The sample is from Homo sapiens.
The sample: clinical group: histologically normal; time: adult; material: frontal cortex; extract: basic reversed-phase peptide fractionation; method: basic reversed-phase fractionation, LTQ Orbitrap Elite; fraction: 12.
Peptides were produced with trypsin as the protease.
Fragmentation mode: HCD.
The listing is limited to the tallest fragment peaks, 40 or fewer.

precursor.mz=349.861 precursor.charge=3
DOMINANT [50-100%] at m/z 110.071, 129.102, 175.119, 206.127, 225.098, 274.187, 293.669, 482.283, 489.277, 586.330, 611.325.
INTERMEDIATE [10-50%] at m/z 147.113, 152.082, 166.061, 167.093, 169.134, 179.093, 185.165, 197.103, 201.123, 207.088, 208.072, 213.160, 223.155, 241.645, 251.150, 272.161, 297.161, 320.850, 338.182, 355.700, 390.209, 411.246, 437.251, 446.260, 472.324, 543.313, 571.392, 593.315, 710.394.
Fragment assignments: 110.071 (immonium H); 175.119 (y1); 185.165 (internal-LV-28); 197.103 (a2); 206.127 (y3^2+); 207.088 (b2-18); 213.160 (internal-LV); 223.155 (internal-HL-28); 225.098 (b2); 241.645 (y4^2+); 251.150 (internal-HL); 274.187 (y2); 297.161 (y5-18^2+); 320.850 (y8^3+); 338.182 (b3); 355.700 (y6^2+); 411.246 (y3); 437.251 (b4); 482.283 (y4); 593.315 (y5-18); 611.325 (y5); 710.394 (y6)
Sequence: SHLVEAHVR (prob. 50%); else SHIVEAHVR (prob. 50%)
Leucine and isoleucine cannot be told apart here.